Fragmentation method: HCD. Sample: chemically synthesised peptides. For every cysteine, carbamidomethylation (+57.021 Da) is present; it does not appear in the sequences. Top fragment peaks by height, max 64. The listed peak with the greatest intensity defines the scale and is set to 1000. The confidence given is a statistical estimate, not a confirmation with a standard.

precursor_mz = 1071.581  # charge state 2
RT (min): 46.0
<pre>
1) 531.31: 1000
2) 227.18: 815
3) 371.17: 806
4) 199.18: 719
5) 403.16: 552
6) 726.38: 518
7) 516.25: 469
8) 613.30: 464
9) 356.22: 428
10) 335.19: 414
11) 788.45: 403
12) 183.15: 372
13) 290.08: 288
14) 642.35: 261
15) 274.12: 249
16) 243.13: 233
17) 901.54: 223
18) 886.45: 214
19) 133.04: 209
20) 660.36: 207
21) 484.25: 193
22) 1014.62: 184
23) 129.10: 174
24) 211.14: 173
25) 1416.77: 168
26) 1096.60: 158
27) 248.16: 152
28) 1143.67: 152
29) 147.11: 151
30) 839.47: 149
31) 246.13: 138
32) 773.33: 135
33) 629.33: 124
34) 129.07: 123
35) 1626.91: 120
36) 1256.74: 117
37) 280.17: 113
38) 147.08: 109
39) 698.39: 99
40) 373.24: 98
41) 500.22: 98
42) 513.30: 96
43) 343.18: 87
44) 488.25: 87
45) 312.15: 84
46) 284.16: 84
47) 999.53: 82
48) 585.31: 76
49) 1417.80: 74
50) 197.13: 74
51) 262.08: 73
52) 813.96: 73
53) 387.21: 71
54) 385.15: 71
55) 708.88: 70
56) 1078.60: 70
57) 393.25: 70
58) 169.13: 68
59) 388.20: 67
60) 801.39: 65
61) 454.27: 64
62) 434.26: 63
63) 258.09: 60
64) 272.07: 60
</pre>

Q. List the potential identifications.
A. ILECPICLELIKEPVSTK
How sure: secure
Runners-up: none found

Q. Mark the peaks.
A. 147.11 y1+; 248.16 y2+; 335.19 y3+; 434.26 y4+; 531.31 y5+; 660.36 y6+; 788.45 y7+; 901.54 y8+; 1014.62 y9+; 1143.67 y10+; 1256.74 y11+; 1416.77 y12+; 708.88 y12++; 1626.91 y14+; 813.96 y14++; 227.18 b2+; 356.22 b3+; 516.25 b4+; 613.30 b5+; 726.38 b6+; 129.10 y1-H2O+; 513.30 y5-H2O+; 642.35 y6-H2O+; 199.18 a2+; 488.25 a4+; 585.31 a5+; 698.39 a6+; 169.13 PV-CO internal; 183.15 PI-CO internal; 197.13 PV internal; 211.14 PI internal; 243.13 LE internal; 246.13 IC-CO internal; 258.09 CP internal; 262.08 EC-CO internal; 272.07 EC-H2O internal; 274.12 IC internal; 284.16 PVS internal; 290.08 EC internal; 371.17 CPI internal; 385.15 LEC-H2O internal; 387.21 ICL internal; 403.16 LEC internal; 454.27 KEPV internal; 500.22 LECP internal; 133.04 imm(C(cam))

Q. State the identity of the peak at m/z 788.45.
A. The peak at m/z 788.45 comes from y7+, that is, the last 7 residues (KEPVSTK), charge 1+.

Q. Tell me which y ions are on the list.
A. y1, y2, y3, y4, y5, y6, y7, y8, y9, y10, y11, y12 and y14.